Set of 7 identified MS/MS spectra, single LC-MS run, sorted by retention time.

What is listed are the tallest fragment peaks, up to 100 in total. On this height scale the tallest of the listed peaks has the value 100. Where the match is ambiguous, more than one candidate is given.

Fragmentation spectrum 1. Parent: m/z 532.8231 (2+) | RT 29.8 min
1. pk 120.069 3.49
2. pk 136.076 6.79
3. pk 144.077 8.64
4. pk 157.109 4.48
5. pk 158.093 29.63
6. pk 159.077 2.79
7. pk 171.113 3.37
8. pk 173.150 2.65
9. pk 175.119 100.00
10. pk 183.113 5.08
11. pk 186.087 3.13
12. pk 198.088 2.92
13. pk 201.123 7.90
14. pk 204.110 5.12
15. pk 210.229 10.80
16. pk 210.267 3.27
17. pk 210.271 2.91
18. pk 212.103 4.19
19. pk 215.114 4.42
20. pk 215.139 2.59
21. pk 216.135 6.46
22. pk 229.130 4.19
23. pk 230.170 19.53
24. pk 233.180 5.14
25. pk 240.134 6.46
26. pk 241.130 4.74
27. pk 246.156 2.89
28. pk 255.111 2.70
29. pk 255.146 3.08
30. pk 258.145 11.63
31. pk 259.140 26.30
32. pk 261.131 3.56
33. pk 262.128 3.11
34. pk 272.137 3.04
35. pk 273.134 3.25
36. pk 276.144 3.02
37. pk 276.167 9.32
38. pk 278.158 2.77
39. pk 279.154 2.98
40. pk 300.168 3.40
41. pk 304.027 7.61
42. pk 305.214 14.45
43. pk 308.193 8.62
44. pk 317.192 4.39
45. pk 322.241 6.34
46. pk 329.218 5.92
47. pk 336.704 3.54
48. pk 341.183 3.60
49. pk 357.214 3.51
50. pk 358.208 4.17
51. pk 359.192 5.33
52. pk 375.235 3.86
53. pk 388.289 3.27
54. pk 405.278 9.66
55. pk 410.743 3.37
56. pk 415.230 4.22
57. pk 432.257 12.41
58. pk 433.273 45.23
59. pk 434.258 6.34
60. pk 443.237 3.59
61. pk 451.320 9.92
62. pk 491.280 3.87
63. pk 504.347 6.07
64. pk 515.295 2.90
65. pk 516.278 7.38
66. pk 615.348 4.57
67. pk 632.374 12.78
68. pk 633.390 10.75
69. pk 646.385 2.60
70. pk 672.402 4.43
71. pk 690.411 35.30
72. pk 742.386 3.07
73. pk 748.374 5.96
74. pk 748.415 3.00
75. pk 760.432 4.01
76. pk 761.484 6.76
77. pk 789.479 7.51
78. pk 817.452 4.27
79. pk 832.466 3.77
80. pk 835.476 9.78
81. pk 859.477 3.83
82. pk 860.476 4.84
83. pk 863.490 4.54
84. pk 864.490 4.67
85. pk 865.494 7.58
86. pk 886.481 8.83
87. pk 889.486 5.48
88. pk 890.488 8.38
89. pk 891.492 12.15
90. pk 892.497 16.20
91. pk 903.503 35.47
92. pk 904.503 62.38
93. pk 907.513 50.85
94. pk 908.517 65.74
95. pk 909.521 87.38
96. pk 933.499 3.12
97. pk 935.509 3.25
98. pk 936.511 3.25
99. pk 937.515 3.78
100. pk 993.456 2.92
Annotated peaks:
m/z 175.119: y1
m/z 276.167: y2
m/z 375.235: y3
m/z 432.257: y4
m/z 632.374: y6
m/z 433.273: b1
m/z 633.390: b3
m/z 690.411: b4
m/z 789.479: b5
m/z 157.109: y1-H2O
m/z 158.093: y1-NH3
m/z 259.140: y2-NH3
m/z 358.208: y3-NH3
m/z 415.230: y4-NH3
m/z 515.295: y5-H2O
m/z 516.278: y5-NH3
m/z 615.348: y6-NH3
m/z 672.402: b4-H2O
m/z 405.278: a1
m/z 504.347: a2
m/z 761.484: a5
m/z 240.134: internal-VTG-H2O
m/z 258.145: internal-VTG
m/z 357.214: internal-VTGV
m/z 359.192: internal-TGVT
m/z 305.214: intact tag
Call: [+304.2071]-QVTGVTR, probability 0.95
Intensity explained: 37%
Protein match: Nascent polypeptide associated complex subunit alpha (Naca, M0R9L0)
Species: Rattus norvegicus
Neutral mass: 1063.632 Da

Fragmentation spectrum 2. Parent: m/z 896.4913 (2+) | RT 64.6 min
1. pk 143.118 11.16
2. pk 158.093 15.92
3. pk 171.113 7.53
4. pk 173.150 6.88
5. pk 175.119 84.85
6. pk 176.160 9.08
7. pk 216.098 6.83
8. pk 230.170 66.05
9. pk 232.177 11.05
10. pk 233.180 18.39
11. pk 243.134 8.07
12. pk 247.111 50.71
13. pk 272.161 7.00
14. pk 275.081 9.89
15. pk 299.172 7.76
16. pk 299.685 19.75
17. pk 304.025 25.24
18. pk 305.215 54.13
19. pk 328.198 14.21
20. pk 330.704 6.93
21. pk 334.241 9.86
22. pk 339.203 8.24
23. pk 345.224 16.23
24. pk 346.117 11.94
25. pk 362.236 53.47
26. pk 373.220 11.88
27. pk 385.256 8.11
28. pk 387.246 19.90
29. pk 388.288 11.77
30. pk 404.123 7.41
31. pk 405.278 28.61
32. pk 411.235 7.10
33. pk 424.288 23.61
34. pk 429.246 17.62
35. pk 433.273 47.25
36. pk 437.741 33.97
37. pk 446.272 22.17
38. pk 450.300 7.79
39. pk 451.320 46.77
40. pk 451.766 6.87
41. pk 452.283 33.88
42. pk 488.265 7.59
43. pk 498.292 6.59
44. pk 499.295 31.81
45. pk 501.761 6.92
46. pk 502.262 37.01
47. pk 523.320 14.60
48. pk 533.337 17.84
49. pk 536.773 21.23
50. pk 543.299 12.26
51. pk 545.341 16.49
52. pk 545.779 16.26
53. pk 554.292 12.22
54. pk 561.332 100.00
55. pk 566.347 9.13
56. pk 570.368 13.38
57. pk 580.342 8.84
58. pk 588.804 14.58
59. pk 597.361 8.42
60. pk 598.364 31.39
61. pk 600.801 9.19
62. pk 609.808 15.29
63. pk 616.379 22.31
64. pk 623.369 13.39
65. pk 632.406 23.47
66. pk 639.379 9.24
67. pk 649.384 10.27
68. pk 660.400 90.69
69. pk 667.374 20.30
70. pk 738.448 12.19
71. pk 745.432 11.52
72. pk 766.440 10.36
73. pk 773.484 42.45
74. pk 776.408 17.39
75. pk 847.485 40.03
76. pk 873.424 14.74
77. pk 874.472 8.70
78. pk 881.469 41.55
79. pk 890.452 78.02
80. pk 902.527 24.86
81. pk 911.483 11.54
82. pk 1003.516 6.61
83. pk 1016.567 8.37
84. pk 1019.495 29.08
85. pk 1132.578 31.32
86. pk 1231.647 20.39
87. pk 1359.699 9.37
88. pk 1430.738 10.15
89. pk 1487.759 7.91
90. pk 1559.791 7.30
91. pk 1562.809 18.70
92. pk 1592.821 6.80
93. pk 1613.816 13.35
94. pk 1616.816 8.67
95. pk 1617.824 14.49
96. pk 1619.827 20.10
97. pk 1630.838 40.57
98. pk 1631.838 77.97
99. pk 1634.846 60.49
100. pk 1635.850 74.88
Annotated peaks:
m/z 175.119: y1
m/z 345.224: y3
m/z 446.272: y4
m/z 545.341: y5
m/z 616.379: y6
m/z 776.408: y7
m/z 890.452: y8
m/z 1019.495: y9
m/z 1132.578: y10
m/z 1231.647: y11
m/z 1359.699: y12
m/z 1430.738: y13
m/z 362.236: b1
m/z 433.273: b2
m/z 561.332: b3
m/z 660.400: b4
m/z 773.484: b5
m/z 902.527: b6
m/z 1016.567: b7
m/z 158.093: y1-NH3
m/z 328.198: y3-NH3
m/z 429.246: y4-NH3
m/z 598.364: y6-H2O
m/z 873.424: y8-NH3
m/z 1487.759: b12-NH3
m/z 334.241: a1
m/z 405.278: a2
m/z 533.337: a3
m/z 632.406: a4
m/z 272.161: internal-AVT
m/z 299.172: internal-AQV
m/z 346.117: internal-NC[+57.0215]A
m/z 404.123: internal-ENC[+57.0215]
m/z 305.215: intact tag
Call: [+304.2071]-GAQVIENC[+57.0215]AVTGIR, probability 0.99
Intensity explained: 44%
Protein match: Sarcosine dehydrogenase, mitochondrial (Sardh, Q64380)
Species: Rattus norvegicus
Neutral mass: 1790.968 Da

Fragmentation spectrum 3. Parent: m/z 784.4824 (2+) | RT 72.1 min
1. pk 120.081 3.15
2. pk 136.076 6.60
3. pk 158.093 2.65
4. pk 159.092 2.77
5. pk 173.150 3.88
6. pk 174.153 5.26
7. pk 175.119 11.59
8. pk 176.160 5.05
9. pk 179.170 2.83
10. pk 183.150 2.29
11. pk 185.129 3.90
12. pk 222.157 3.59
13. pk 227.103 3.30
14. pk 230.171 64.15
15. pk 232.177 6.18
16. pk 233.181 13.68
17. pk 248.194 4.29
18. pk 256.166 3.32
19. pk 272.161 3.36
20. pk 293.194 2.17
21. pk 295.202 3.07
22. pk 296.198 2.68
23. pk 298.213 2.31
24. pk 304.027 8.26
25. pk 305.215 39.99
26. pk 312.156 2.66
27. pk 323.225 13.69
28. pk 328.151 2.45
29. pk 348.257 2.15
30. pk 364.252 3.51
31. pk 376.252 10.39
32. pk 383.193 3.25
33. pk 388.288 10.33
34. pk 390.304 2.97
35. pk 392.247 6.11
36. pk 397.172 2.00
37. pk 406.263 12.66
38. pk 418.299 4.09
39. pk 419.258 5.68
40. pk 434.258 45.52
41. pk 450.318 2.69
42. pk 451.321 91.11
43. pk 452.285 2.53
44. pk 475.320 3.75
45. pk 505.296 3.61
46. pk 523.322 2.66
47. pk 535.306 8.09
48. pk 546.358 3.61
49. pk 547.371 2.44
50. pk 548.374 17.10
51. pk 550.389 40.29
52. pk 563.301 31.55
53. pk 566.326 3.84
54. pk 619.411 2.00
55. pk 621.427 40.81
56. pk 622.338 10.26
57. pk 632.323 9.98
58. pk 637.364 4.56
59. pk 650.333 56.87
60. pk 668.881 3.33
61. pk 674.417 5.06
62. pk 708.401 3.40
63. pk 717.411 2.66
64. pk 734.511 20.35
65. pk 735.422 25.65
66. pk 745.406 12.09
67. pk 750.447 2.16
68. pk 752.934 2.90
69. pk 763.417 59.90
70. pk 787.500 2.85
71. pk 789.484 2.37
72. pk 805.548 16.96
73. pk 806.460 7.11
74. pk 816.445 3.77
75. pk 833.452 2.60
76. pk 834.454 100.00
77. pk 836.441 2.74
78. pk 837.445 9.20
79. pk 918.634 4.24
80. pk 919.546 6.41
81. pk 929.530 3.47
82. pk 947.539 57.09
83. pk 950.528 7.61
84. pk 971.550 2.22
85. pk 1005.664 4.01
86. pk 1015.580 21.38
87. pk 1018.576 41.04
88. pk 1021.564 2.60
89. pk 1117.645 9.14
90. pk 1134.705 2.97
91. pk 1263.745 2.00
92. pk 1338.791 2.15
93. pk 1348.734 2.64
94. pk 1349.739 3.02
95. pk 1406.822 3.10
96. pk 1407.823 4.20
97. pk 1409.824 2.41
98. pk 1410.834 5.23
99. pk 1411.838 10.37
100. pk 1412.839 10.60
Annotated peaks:
m/z 451.321: y1
m/z 550.389: y2
m/z 621.427: y3
m/z 734.511: y4
m/z 805.548: y5
m/z 918.634: y6
m/z 1005.664: y7
m/z 1134.705: y8
m/z 434.258: b1
m/z 563.301: b2
m/z 650.333: b3
m/z 763.417: b4
m/z 834.454: b5
m/z 947.539: b6
m/z 1018.576: b7
m/z 1117.645: b8
m/z 632.323: b3-H2O
m/z 745.406: b4-H2O
m/z 816.445: b5-H2O
m/z 929.530: b6-H2O
m/z 406.263: a1
m/z 535.306: a2
m/z 622.338: a3
m/z 735.422: a4
m/z 806.460: a5
m/z 919.546: a6
m/z 185.129: internal-LA
m/z 256.166: internal-ALA
m/z 272.161: internal-SLA
m/z 298.213: internal-LAL
m/z 305.215: intact tag
Call: [+304.2071]-EESLALAVK[+304.2071], probability 0.99
Intensity explained: 66%
Neutral mass: 1566.950 Da
Likely also present: [+304.2071]-NFAAELAPK[+304.2071] (2+, m/z 784.97): y2 548.374, b2 566.326, y3 619.411, b3 637.364, b4 708.401, b5 837.445, b6 950.528, b7 1021.564

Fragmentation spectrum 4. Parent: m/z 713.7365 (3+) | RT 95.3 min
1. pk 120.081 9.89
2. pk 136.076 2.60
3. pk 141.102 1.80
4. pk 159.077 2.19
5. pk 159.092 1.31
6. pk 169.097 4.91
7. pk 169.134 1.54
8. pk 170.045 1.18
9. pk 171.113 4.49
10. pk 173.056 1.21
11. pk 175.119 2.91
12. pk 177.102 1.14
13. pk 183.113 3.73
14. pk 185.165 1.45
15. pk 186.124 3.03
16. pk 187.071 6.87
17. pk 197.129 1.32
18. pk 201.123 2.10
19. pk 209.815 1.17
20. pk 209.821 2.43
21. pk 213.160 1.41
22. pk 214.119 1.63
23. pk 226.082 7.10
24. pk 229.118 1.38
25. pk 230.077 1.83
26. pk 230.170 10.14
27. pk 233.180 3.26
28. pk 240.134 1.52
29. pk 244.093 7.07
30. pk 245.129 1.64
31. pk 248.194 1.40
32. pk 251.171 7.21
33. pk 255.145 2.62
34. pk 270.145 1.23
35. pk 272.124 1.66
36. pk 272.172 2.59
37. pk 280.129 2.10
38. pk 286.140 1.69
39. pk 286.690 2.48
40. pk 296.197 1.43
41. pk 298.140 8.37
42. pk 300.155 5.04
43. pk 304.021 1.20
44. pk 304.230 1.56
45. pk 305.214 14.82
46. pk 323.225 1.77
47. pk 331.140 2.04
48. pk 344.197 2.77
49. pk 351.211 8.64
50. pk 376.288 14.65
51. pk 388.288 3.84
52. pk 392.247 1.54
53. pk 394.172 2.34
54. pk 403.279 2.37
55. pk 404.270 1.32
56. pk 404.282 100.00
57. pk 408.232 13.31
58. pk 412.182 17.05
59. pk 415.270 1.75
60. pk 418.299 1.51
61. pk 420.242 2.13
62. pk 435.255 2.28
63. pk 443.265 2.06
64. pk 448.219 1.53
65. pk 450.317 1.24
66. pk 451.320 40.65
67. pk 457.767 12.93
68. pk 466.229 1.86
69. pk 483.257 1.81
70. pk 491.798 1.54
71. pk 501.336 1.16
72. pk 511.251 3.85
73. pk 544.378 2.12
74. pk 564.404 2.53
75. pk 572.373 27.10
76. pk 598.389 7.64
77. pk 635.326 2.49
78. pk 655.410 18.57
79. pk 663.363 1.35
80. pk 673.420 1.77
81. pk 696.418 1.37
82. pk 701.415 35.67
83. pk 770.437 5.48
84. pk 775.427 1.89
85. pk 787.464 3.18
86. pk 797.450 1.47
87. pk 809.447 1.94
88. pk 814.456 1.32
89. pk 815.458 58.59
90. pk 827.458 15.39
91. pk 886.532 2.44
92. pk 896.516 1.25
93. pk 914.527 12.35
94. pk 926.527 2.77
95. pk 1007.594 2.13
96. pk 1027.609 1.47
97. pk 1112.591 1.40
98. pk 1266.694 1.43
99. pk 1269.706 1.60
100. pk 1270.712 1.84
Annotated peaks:
m/z 451.320: y1
m/z 598.389: y2
m/z 655.410: y3
m/z 770.437: y4
m/z 827.458: y5
m/z 926.527: y6
m/z 1112.591: y8
m/z 404.282: b1
m/z 501.336: b2
m/z 572.373: b3
m/z 701.415: b4
m/z 815.458: b5
m/z 914.527: b6
m/z 1027.609: b7
m/z 809.447: y5-H2O
m/z 797.450: b5-H2O
m/z 896.516: b6-H2O
m/z 376.288: a1
m/z 544.378: a3
m/z 673.420: a4
m/z 787.464: a5
m/z 886.532: a6
m/z 141.102: internal-PA-CO
m/z 159.077: internal-GE-CO
m/z 169.097: internal-PA
m/z 171.113: internal-LG
m/z 173.056: internal-GD
m/z 185.165: internal-VL-CO
m/z 186.124: internal-NV-CO
m/z 187.071: internal-GE
m/z 201.123: internal-EV-CO
m/z 213.160: internal-VL
m/z 214.119: internal-NV
m/z 226.082: internal-EN-H2O
m/z 229.118: internal-EV
m/z 230.077: internal-GDG
m/z 244.093: internal-EN
m/z 272.124: internal-VGD
m/z 280.129: internal-PAE-H2O
m/z 286.140: internal-GEV
m/z 298.140: internal-PAE
m/z 300.155: internal-LGE
m/z 412.182: internal-PAEN
m/z 511.251: internal-PAENV
m/z 120.081: imm. F
m/z 305.214: intact tag
Call: [+304.2071]-VPAENVLGEVGDGFK[+304.2071], probability 0.99
Intensity explained: 76%
Protein match: Very long-chain specific acyl-CoA dehydrogenase, mitochondrial (Acadvl, P45953)
Species: Rattus norvegicus
Neutral mass: 2138.188 Da

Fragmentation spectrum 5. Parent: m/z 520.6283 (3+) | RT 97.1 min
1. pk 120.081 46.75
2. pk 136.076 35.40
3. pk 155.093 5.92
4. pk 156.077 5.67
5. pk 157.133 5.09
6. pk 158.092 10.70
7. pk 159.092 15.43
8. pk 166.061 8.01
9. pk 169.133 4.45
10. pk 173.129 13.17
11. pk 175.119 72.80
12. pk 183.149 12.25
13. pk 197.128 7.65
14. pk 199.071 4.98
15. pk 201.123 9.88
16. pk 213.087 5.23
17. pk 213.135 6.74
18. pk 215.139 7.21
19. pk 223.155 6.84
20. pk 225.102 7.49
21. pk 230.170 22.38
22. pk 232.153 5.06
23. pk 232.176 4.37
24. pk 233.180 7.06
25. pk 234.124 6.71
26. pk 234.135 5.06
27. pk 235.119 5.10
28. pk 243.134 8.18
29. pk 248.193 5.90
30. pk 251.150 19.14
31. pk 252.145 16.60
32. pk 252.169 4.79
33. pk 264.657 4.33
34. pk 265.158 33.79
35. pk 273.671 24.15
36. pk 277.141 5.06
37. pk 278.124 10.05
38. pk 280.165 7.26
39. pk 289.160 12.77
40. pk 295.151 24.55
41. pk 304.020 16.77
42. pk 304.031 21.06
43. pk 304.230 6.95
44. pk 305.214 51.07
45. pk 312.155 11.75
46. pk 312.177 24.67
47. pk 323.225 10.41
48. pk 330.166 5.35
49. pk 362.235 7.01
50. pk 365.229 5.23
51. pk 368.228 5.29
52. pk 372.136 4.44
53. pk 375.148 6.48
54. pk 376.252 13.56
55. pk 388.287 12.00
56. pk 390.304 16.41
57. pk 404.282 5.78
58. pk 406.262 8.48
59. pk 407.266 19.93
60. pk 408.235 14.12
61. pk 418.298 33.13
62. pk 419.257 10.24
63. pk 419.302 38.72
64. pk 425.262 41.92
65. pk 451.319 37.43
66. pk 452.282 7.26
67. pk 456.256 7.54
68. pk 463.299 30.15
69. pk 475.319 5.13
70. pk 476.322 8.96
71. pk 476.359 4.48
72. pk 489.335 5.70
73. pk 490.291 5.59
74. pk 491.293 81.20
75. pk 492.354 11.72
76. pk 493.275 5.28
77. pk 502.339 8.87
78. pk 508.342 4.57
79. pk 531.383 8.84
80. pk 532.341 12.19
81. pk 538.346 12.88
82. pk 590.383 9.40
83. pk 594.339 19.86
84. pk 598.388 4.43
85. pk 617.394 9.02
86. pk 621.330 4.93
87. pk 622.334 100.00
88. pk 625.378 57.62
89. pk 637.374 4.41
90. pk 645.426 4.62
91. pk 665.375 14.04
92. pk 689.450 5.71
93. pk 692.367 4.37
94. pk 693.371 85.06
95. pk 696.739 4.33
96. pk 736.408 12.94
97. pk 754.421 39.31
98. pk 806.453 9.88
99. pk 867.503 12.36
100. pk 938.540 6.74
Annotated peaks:
m/z 175.119: y1
m/z 312.177: y2
m/z 425.262: y3
m/z 213.135: y3++
m/z 538.346: y4
m/z 625.378: y5
m/z 754.421: y6
m/z 867.503: y7
m/z 938.540: y8
m/z 491.293: b1
m/z 622.334: b2
m/z 693.371: b3
m/z 806.453: b4
m/z 158.092: y1-NH3
m/z 295.151: y2-NH3
m/z 408.235: y3-NH3
m/z 736.408: y6-H2O
m/z 463.299: a1
m/z 594.339: a2
m/z 665.375: a3
m/z 173.129: internal-SI-CO
m/z 201.123: internal-SI
m/z 215.139: internal-LE-CO
m/z 223.155: internal-LH-CO
m/z 243.134: internal-LE
m/z 251.150: internal-LH
m/z 312.155: internal-LES-H2O
m/z 330.166: internal-LES
m/z 159.092: imm. W
m/z 305.214: intact tag
Call: [+304.2071]-WMALESILHR, probability 0.99
Intensity explained: 52%
Protein match: Receptor protein-tyrosine kinase (Egfr, A0ABK0LZB0)
Species: Rattus norvegicus
Neutral mass: 1558.863 Da

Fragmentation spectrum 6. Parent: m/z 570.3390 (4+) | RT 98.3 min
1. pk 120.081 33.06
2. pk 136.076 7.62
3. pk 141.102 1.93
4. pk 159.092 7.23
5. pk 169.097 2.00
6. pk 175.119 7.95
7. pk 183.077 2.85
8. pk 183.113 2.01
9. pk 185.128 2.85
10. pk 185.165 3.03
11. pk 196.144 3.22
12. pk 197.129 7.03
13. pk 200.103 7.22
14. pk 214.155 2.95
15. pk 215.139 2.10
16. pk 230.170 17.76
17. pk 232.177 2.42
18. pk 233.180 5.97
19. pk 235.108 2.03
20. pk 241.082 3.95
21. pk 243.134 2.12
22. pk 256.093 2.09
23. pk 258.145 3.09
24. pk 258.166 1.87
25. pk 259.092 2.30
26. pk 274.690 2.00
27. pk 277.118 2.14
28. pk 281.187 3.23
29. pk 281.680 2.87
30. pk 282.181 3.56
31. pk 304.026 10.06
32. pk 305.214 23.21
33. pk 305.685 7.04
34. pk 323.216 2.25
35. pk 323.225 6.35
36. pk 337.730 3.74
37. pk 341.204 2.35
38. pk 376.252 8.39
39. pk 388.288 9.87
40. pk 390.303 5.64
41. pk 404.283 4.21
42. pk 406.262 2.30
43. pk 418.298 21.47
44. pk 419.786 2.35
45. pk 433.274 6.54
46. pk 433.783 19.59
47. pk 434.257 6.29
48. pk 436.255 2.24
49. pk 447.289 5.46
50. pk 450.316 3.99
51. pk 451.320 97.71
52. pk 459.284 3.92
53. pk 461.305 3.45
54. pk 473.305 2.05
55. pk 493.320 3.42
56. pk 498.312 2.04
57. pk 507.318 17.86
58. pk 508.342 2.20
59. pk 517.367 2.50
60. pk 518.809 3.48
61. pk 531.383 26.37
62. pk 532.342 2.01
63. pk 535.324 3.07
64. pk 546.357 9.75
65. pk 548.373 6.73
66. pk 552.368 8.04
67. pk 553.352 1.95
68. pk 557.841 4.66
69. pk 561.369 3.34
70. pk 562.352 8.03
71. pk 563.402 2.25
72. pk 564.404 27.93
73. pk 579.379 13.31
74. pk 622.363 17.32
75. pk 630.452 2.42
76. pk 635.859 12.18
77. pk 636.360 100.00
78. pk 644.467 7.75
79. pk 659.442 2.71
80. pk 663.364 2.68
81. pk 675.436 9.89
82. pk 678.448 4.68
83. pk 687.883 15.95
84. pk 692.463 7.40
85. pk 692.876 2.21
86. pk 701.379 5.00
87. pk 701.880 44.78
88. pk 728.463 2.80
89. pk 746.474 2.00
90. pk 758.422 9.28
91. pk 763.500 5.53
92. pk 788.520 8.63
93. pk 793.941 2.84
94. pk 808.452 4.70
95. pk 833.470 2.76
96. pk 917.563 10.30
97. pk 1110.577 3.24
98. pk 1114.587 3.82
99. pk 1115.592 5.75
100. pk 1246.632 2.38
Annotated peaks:
m/z 451.320: y1
m/z 564.404: y2
m/z 692.463: y3
m/z 763.500: y4
m/z 434.257: b1
m/z 433.783: b2++
m/z 507.318: b3++
m/z 636.360: b5++
m/z 701.880: b6++
m/z 758.422: b7++
m/z 793.941: b8++
m/z 675.436: y3-NH3
m/z 746.474: y4-NH3
m/z 498.312: b3-H2O++
m/z 692.876: b6-H2O++
m/z 406.262: a1
m/z 185.128: internal-IA
m/z 200.103: internal-AQ
m/z 241.082: internal-EE-H2O
m/z 259.092: internal-EE
m/z 277.118: internal-FE
m/z 120.081: imm. F
m/z 305.214: intact tag
Call: [+304.2071]-EK[+304.2071]FEEMIAQIK[+304.2071], probability 0.99
Intensity explained: 50%
Protein match: T-complex protein 1 subunit epsilon (Cct5, Q68FQ0)
Species: Rattus norvegicus
Neutral mass: 2277.327 Da

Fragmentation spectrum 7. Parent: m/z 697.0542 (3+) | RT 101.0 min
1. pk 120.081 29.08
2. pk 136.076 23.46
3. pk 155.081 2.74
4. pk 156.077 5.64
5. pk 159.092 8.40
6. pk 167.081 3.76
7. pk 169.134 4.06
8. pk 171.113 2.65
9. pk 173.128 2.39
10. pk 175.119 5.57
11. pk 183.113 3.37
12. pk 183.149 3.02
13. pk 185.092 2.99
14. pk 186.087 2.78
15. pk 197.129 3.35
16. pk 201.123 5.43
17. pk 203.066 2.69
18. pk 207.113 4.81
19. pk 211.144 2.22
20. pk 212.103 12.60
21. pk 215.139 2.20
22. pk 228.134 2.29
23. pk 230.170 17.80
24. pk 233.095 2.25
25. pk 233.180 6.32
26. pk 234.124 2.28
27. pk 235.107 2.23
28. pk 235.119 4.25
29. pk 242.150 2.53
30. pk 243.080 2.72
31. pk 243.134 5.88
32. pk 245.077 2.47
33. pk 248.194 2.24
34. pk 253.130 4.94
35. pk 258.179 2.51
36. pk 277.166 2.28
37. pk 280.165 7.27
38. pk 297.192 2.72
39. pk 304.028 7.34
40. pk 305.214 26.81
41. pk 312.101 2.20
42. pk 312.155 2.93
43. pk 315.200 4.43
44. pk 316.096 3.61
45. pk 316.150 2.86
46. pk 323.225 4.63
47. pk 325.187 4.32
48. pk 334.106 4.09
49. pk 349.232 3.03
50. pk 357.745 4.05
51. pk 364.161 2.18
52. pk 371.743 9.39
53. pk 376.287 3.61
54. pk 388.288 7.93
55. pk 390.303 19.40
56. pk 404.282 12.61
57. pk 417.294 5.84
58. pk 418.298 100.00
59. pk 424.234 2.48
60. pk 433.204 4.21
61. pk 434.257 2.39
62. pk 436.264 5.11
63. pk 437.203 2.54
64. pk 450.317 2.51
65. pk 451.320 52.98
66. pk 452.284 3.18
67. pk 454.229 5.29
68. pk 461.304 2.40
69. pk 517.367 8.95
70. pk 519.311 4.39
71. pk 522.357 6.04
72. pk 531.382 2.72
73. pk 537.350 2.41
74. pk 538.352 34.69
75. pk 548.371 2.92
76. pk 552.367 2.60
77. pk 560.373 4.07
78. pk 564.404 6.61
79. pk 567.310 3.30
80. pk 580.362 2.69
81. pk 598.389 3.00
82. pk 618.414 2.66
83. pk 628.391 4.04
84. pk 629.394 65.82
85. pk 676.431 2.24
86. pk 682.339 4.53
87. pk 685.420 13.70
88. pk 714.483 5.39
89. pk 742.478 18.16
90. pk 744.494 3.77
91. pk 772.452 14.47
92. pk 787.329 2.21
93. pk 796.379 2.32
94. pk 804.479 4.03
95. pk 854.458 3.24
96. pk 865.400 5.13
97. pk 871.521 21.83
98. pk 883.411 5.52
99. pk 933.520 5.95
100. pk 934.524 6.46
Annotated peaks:
m/z 451.320: y1
m/z 538.352: y2
m/z 685.420: y3
m/z 772.452: y4
m/z 418.298: b1
m/z 629.394: b3
m/z 742.478: b4
m/z 871.521: b5
m/z 390.303: a1
m/z 714.483: a4
m/z 173.128: internal-LS-CO
m/z 183.113: internal-LS-H2O
m/z 201.123: internal-LS
m/z 203.066: internal-SD
m/z 207.113: internal-SF-CO
m/z 212.103: internal-PN
m/z 215.139: internal-IE-CO
m/z 228.134: internal-NI
m/z 235.107: internal-SF
m/z 243.134: internal-IE
m/z 316.096: internal-MSD-H2O
m/z 316.150: internal-SDL
m/z 325.187: internal-PNI
m/z 334.106: internal-MSD
m/z 454.229: internal-PNIE
m/z 120.081: imm. F
m/z 305.214: intact tag
Call: [+304.2071]-IPNIEMSDLSFSK[+304.2071], probability 0.99
Intensity explained: 59%
Protein match: Beta-2-microglobulin (B2m, P07151)
Species: Rattus norvegicus
Neutral mass: 2088.141 Da

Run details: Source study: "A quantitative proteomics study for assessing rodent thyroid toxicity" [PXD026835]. The specimen is from Rattus norvegicus. Protease for the digest: trypsin. Instrument: Q Exactive HF, HCD.